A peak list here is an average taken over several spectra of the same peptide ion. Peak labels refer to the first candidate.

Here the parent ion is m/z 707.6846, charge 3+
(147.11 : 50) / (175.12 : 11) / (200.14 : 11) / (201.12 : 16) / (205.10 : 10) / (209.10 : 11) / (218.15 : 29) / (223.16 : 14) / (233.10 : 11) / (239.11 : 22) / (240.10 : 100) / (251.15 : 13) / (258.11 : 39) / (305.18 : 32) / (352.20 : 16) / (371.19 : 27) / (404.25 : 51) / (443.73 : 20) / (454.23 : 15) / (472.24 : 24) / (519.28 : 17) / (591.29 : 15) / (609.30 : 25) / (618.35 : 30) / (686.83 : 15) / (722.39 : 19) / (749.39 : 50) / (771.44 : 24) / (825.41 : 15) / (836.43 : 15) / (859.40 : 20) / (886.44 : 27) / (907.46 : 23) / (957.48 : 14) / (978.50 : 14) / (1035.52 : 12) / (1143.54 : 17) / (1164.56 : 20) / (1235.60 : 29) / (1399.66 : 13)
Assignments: y1 = 147.11 | y2 = 218.15 | y3 = 305.18 | y4 = 404.25 | y5 = 519.28 | y6 = 618.35 | y7 = 749.39 | y8 = 886.44 | y8^2+ = 443.73 | y9 = 957.48 | y11 = 1143.54 | y14 = 1399.66 | y16^2+ = 825.41 | b2 = 258.11 | b3 = 371.19 | b4 = 472.24 | b5 = 609.30 | b6 = 722.39 | b7 = 836.43 | b8 = 907.46 | b8^2+ = 454.23 | b9 = 978.50 | b10 = 1035.52 | b11 = 1164.56 | b12 = 1235.60 | b13^2+ = 686.83 | b16^2+ = 859.40 | y2-H2O = 200.14 | y2-NH3 = 201.12 | b2-H2O = 240.10 | b5-H2O = 591.29 | int. AH = 209.10 | int. HI-CO = 223.16 | int. TH = 239.11 | int. HI = 251.15 | int. LTH = 352.20
Rank 1: [Acetyl]-SQLTHINAAGEAHMVDVSAK
Certainty: 99%
Not ruled out: nothing close
PTMs: acetylation on the N-terminus | Explained intensity: 94% | Backbone bonds with an ion: 18 of 19 | Source protein: Cyclic pyranopterin monophosphate synthase (moaC, P0A738) | Taxon: Escherichia coli | Order taken from the database: S1-Q2

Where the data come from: The sample derives from Escherichia coli. Tandem mass spectra were obtained by HCD.